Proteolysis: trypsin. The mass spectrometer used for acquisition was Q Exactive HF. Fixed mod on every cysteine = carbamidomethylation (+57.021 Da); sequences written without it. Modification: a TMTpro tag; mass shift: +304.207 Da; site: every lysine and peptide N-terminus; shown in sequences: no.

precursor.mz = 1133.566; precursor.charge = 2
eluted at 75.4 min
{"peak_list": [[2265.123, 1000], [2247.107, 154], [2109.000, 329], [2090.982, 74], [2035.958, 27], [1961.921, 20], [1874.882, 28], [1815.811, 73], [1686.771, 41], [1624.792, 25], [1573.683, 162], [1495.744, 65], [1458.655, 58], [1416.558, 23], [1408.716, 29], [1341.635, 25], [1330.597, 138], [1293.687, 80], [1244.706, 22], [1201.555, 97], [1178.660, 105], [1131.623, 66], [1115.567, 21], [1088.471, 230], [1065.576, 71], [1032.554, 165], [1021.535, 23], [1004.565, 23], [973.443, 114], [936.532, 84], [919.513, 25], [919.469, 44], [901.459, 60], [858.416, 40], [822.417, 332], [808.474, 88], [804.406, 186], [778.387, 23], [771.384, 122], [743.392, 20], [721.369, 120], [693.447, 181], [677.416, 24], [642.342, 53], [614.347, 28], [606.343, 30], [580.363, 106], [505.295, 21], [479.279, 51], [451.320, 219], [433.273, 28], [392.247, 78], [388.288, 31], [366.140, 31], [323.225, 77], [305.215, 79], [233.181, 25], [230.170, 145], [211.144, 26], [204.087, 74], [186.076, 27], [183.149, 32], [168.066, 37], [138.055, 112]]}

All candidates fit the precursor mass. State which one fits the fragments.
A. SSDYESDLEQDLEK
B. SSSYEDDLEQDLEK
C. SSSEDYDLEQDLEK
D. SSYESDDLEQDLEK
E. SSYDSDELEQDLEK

Answer: D

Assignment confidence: 99%
What each peak is: 451.320 is y1, 580.363 is y2, 693.447 is y3, 808.474 is y4, 936.532 is y5, 1065.576 is y6, 1178.660 is y7, 1293.687 is y8, 1408.716 is y9, 1495.744 is y10, 1624.792 is y11, 1874.882 is y13, 392.247 is b1, 479.279 is b2, 642.342 is b3, 771.384 is b4, 858.416 is b5, 973.443 is b6, 1088.471 is b7, 1201.555 is b8, 1330.597 is b9, 1458.655 is b10, 1573.683 is b11, 1686.771 is b12, 1815.811 is b13, 919.513 is y5-NH3, 614.347 is a3, 743.392 is a4, 305.215 is tag ion